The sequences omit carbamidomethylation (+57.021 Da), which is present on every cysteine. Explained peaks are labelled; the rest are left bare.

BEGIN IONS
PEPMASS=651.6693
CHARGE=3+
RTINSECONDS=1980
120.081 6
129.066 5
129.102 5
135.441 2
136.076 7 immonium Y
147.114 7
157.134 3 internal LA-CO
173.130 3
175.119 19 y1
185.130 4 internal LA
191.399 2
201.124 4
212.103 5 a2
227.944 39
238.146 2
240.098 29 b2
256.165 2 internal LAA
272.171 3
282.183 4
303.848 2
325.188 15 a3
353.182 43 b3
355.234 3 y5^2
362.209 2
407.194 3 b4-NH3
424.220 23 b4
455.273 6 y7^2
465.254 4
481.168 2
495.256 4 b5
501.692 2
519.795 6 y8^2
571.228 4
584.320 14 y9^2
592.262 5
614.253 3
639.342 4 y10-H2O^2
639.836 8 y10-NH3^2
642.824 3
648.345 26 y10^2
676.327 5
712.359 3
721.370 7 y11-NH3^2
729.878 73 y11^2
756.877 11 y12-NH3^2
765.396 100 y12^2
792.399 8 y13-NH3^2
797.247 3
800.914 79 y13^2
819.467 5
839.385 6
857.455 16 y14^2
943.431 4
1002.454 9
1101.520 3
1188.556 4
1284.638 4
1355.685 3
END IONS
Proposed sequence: (pyro)-QQLAAYQEEAERLHKR
Match confidence: almost certain, 99%
Mods: cyclisation to pyroglutamate on the N-terminus
Molecular formula: C84H133N27O27
Theoretical neutral mass: 1951.9864 Da
Intensity explained: 77%
Cleavages seen: 10 of 15
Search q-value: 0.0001
Stretches of unproven order: Q1-Q2, A10-E11, R12-K15

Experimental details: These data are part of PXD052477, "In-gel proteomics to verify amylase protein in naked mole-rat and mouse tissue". Species listed for the study: Mus musculus and Heterocephalus glaber. Sample conditions: extract: in-gel tryptic digest. Peptides were produced with trypsin as the protease. The instrument in this experiment was Orbitrap Exploris 480; ions were fragmented by HCD.